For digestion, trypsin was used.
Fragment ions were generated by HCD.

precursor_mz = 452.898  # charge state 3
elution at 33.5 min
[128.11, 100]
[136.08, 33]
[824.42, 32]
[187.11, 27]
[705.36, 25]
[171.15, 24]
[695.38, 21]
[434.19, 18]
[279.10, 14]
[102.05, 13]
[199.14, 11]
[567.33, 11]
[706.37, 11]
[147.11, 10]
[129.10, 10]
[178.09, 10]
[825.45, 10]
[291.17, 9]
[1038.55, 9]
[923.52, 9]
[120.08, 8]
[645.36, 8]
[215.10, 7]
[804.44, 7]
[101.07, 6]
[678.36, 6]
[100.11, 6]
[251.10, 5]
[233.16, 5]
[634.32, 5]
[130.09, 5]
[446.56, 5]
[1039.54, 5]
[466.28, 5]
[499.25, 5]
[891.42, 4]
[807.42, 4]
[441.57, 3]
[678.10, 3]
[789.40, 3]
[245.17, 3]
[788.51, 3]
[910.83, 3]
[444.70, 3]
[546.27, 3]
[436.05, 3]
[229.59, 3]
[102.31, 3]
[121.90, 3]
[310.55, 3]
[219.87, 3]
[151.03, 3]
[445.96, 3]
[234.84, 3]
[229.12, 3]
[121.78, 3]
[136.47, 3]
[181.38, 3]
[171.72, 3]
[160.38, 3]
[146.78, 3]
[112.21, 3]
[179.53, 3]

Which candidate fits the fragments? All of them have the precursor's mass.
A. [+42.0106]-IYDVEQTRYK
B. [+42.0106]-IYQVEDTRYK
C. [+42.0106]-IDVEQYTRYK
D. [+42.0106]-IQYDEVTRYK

It's A: [+42.0106]-IYDVEQTRYK. Matched b and y fragment ions: 7 for A, 4 for B, 4 for C and 4 for D.

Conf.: 99%
Peak identities:
a1 128.11
Y immonium 136.08
y6 824.42
int. DV-CO 187.11
y5 695.38
b3 434.19
int. YD 279.10
E immonium 102.05
y4 567.33
y1 147.11
y1-H2O 129.10
a2 291.17
int. DV 215.10
Q immonium 101.07
y5-NH3 678.36
int. YD-CO 251.10
y1-NH3 130.09
y3 466.28
b7 891.42
int. VE 229.12